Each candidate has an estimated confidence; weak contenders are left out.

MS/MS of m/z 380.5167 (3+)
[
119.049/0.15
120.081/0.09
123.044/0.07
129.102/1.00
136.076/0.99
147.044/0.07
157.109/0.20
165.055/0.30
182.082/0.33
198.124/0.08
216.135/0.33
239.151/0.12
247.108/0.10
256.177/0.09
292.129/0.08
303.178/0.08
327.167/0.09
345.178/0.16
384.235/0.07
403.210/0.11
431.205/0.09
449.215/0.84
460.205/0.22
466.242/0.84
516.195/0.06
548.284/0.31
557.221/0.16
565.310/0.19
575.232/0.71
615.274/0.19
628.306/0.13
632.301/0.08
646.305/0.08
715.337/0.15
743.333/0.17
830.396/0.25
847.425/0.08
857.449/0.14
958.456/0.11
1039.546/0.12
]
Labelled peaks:
182.08	y1
466.24	y3
565.31	y4
216.14	b2
345.18	b3
460.21	b4
575.23	b5
830.40	b7
958.46	b8
292.13	y2-H2O
449.22	y3-NH3
548.28	y4-NH3
198.12	b2-H2O
327.17	b3-H2O
557.22	b5-H2O
256.18	VR internal
384.24	VRQ internal
136.08	imm Y
Candidates:
  SKEDDVRQY [0.99]
Precursor error: +2.5 ppm
Share of listed intensity explained: 62%
From protein: Small ribosomal subunit protein eS6 (RPS6, P62753)
Species: Homo sapiens

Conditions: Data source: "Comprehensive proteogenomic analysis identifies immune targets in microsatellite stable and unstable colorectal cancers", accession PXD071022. Origin (species): Homo sapiens. Experimental condition: material: primary tumor tissue (colon); clinical group: colorectal adenocarcinoma; extract: HLA class I peptides (W6/32 immunoprecipitation). No protease digestion was performed before the peptides were measured. MS/MS acquired on Orbitrap Ascend.